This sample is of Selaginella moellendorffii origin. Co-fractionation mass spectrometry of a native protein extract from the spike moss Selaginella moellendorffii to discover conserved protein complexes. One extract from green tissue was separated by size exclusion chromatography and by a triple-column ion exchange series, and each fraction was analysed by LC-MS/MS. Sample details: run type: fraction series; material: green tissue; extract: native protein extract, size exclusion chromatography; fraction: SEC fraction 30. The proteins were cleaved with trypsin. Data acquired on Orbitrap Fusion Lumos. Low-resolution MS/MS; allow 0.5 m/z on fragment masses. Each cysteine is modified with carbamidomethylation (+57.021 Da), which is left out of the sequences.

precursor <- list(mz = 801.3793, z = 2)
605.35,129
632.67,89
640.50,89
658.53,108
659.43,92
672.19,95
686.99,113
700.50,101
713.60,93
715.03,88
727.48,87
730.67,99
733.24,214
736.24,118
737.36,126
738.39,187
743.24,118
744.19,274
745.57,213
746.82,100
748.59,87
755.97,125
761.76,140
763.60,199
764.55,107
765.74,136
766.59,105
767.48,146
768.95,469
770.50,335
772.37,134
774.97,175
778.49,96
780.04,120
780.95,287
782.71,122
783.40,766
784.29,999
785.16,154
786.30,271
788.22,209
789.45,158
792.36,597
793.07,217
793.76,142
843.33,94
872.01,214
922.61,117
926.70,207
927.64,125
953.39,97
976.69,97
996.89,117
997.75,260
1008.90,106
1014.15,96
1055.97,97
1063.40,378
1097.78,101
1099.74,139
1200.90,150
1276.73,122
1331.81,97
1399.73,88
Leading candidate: SAIMTTAYTQDNTGK (confidence 0.60)
Assigned peaks: b(6) at 605.35 | b(7)-H2O at 658.53 | y(7) at 763.60 | y(7)+i at 764.55 | parent-H2O^2 at 792.36 | b(9)-H2O at 922.61 | y(8) at 926.70 | y(8)+i at 927.64 | y(9) at 997.75